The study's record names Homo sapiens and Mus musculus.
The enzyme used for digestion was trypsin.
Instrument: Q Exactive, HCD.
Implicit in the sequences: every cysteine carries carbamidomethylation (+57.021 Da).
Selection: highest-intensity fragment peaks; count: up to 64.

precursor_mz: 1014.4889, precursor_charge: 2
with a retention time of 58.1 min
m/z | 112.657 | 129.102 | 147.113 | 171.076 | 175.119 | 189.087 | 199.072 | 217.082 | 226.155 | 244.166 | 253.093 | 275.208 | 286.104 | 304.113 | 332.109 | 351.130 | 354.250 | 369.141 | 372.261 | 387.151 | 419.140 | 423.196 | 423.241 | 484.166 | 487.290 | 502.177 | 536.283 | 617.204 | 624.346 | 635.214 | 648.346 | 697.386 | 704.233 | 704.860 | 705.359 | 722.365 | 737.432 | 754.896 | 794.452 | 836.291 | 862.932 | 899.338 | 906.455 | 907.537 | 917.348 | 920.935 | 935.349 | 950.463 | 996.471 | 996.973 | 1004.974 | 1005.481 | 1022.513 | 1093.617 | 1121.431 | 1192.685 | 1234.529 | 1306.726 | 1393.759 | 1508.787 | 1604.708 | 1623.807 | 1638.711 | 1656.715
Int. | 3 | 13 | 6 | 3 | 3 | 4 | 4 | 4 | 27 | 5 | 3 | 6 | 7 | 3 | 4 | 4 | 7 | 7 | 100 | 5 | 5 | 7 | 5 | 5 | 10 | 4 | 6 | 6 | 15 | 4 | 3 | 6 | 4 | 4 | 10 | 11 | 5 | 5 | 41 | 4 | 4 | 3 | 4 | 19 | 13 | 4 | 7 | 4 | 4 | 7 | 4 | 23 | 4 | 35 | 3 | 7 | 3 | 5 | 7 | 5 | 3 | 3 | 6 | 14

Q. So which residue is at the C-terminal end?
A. Lysine, symbol K.

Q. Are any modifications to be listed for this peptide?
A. No, there is none to report.

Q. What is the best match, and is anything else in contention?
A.
  ESSTDDSNVWIGLHDPKK 0.99

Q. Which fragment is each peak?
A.
- y1-H2O, 129.10
- y1, 147.11
- a2, 189.09
- b2-H2O, 199.07
- b2, 217.08
- internal-PK, 226.16
- internal-HD, 253.09
- y2, 275.21
- b3-H2O, 286.10
- b3, 304.11
- internal-TDD, 332.11
- y3-H2O, 354.25
- y3, 372.26
- b4-H2O, 387.15
- internal-STDD, 419.14
- internal-GLHD, 423.20
- y4, 487.29
- b5-H2O, 502.18
- b6-H2O, 617.20
- y5, 624.35
- b6, 635.21
- y12^2, 697.39
- b7-H2O, 704.23
- y6, 737.43
- y13^2, 754.90
- y7, 794.45
- b8, 836.29
- y15^2, 862.93
- y16^2, 906.46
- y8, 907.54
- b9-H2O, 917.35
- precursor-H2O^2, 1005.48
- y9, 1093.62
- b10, 1121.43
- y10, 1192.69
- b11, 1234.53
- y11, 1306.73
- y12, 1393.76
- y13, 1508.79
- y14, 1623.81
- b15-H2O, 1638.71
- b15, 1656.72